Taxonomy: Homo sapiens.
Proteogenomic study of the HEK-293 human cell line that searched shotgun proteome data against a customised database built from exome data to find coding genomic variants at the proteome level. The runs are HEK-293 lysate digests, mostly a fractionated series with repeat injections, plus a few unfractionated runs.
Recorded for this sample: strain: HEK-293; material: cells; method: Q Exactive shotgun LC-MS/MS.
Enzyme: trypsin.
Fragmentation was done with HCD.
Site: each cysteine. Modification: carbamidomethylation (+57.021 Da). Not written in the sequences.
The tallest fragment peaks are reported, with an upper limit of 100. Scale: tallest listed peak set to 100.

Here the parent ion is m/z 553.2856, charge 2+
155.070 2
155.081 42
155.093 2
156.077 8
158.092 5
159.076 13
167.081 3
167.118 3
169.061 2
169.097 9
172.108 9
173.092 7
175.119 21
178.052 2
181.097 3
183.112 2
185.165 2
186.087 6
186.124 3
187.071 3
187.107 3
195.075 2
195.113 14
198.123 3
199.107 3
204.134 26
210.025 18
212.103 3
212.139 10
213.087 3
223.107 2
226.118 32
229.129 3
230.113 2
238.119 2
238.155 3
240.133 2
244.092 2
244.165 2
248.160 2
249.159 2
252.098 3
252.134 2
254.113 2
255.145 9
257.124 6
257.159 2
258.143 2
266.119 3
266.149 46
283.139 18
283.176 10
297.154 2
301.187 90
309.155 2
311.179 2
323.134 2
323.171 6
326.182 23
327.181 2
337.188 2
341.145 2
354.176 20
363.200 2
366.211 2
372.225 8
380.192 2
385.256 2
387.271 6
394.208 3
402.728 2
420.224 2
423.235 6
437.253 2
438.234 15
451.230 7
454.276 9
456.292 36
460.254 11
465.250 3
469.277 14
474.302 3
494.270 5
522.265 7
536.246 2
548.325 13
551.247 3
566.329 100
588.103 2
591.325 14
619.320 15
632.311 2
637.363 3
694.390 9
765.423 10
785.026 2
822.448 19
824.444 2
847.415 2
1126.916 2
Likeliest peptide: DAPGAGAPPAPGK (confident)
Modifications: none; Explained intensity: 54%; Bond coverage: 10 of 12; From protein: Serine/threonine-protein phosphatase 6 regulatory subunit 2 (PPP6R2, O75170); Protein positions: 686-698; Species: Homo sapiens; Precursor neutral mass: 1104.557 Da
Peak labels: y2 +GK = 204.134; y3 +P = 301.187; y4 +A = 372.225; y5 +P = 469.277; y6 +P = 566.329; y7 +A = 637.363; y8 +G = 694.390; y9 +A = 765.423; y10 +G = 822.448; y11(2+) +P = 460.254; b2 +DA = 187.071; b4 +PG = 341.145; y2-18 = 186.124; y2-17 = 187.107; y3-18 = 283.176; b2-18 = 169.061; b4-18 = 323.134; a2 = 159.076; int. GAG = 186.087; int. APG = 226.118; int. GAGA = 257.124; int. APP = 266.149; int. PGAG = 283.139; int. APGA = 297.154; int. GAPP = 323.171; int. APPA = 337.188; int. PGAGA = 354.176; int. PPAP = 363.200; int. PPAPG = 420.224; int. PGAGAP = 451.230